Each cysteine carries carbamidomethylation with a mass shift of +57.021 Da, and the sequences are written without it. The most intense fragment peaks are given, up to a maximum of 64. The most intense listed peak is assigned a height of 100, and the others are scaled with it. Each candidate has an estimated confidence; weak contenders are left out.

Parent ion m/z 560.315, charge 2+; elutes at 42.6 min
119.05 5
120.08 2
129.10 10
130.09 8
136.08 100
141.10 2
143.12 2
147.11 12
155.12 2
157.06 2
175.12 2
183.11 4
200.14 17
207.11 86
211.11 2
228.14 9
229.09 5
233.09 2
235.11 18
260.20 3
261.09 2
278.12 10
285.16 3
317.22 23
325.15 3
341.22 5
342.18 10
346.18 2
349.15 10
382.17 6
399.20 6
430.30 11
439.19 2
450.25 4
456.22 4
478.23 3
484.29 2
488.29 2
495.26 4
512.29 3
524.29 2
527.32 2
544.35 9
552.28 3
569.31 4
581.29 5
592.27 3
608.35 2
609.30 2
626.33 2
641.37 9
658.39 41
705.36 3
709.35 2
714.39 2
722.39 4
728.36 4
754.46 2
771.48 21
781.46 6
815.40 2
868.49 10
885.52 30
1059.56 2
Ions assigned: y1 (147.11); y2 (260.20); y3 (317.22); y4 (430.30); y5 (544.35); y6 (658.39); y7 (771.48); y8 (885.52); b2 (235.11); b3 (349.15); y1-H2O (129.10); y1-NH3 (130.09); y5-NH3 (527.32); y6-NH3 (641.37); y7-NH3 (754.46); y8-NH3 (868.49); a2 (207.11); int(NI-CO) (200.14); int(NI) (228.14); int(NN) (229.09); int(YN) (278.12); int(NIG) (285.16); int(NIN) (342.18); int(NNIG) (399.20); int(NINN) (456.22); imm(Y) (136.08)
ID: AYNINNIGIK
P(correct): 99%
Not ruled out: n/a
PTMs: none; Formula: C50H82N14O15; Calculated mass: 1118.6084 Da; Bonds covered: 8 of 9; Protein: Spartin (SPART, Q8N0X7); Protein positions: 601-610; Protein's organism: Homo sapiens; Measured neutral mass: 1118.615 Da; Order taken from the database: A1-Y2

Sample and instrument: Species of origin: Homo sapiens. Fragmentation: HCD.